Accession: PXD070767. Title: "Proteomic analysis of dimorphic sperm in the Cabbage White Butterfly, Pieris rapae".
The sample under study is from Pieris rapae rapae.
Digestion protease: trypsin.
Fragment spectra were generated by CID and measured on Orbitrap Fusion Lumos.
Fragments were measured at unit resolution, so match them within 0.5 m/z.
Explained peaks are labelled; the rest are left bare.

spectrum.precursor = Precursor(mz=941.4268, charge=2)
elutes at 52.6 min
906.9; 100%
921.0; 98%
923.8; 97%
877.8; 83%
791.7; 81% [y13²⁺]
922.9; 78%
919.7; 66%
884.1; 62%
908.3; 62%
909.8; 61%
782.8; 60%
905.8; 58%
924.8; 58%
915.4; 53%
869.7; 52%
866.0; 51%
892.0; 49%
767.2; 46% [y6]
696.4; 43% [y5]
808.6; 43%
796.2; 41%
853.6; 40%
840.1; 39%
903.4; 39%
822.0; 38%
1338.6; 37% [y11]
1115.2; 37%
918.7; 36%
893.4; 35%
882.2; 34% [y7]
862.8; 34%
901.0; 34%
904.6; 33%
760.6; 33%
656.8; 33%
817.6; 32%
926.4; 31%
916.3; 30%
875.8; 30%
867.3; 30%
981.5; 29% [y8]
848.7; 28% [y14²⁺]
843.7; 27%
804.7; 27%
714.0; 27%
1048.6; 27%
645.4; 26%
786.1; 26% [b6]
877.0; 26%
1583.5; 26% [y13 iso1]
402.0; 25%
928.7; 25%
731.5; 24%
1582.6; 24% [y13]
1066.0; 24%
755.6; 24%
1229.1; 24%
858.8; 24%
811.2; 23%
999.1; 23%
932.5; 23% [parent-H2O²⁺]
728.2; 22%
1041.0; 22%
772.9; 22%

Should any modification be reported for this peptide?
No modification to report.

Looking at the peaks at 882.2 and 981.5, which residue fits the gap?
With a residue mass of 99.1, valine (V) matches the gap of 99.3.

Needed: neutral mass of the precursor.
1880.839 Da = 2 × (m/z − 1.00728).

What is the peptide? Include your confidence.
WLEDNQDVDAEEYKK [firm]

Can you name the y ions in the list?
y5, y6, y7, y8, y11, y13 and y14.

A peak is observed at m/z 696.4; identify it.
The signal at m/z 696.4 corresponds to y5, namely the last 5 residues (EEYKK), charge 1+.